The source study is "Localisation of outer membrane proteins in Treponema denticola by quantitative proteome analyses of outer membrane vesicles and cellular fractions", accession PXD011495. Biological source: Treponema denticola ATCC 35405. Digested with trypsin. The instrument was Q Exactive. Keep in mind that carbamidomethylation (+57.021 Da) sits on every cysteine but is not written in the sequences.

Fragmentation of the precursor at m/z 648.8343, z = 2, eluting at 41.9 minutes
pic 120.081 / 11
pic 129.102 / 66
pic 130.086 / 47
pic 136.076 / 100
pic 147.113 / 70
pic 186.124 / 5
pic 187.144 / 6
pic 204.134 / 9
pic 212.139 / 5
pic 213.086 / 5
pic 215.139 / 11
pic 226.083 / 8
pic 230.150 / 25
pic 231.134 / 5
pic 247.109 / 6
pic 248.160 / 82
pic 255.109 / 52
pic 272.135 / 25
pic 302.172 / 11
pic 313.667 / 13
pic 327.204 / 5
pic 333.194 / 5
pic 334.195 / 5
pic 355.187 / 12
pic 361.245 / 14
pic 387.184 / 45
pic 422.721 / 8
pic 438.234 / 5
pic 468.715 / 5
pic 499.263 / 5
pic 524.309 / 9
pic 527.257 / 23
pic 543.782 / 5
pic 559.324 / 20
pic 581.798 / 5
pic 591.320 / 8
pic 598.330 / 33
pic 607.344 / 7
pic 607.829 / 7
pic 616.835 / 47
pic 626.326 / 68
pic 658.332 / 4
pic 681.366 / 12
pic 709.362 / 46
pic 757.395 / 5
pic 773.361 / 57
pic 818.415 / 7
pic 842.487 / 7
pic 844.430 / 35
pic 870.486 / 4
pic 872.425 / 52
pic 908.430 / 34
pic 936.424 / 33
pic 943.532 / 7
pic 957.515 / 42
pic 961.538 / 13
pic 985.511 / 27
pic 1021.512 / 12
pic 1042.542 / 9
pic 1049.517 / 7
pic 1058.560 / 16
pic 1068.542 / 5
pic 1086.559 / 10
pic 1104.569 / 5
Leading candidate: DRPSAVM[Oxidation]YLTK
Assignment confidence: 0.99
Elemental formula: C56H93N15O18S
Calculated mass: 1295.6544 Da
Share of listed intensity explained: 80%
Cleavages seen: 8 of 10
Source protein: Uncharacterized protein (TDE_1237, Q73NB8)
Location: 37-47
Taxon: Treponema denticola
Labelled peaks:
- y(1)-H2O, 129.102
- y(1)-NH3, 130.086
- imm. Y, 136.076
- y(1), 147.113
- int. LT-CO, 187.144
- int. LT, 215.139
- y(2)-H2O, 230.150
- y(2)-NH3, 231.134
- int. VM[Oxidation], 247.109
- y(2), 248.160
- b(2)-NH3, 255.109
- b(2), 272.135
- b(6)(2+), 313.667
- y(3), 361.245
- b(7)(2+), 387.184
- b(8)(2+), 468.715
- a(5), 499.263
- y(4), 524.309
- b(5), 527.257
- y(10)-CH4SO(2+), 559.324
- y(10)(2+), 591.320
- a(6), 598.330
- y(5)-CH4SO, 607.344
- precursor-CH4SO(2+), 616.835
- b(6), 626.326
- b(7)-CH4SO, 709.362
- b(7), 773.361
- b(8)-CH4SO, 872.425
- a(8), 908.430
- b(8), 936.424
- y(9)-CH4SO, 961.538
- b(9)-CH4SO, 985.511
- a(9), 1021.512
- b(9), 1049.517
- b(10)-CH4SO, 1086.559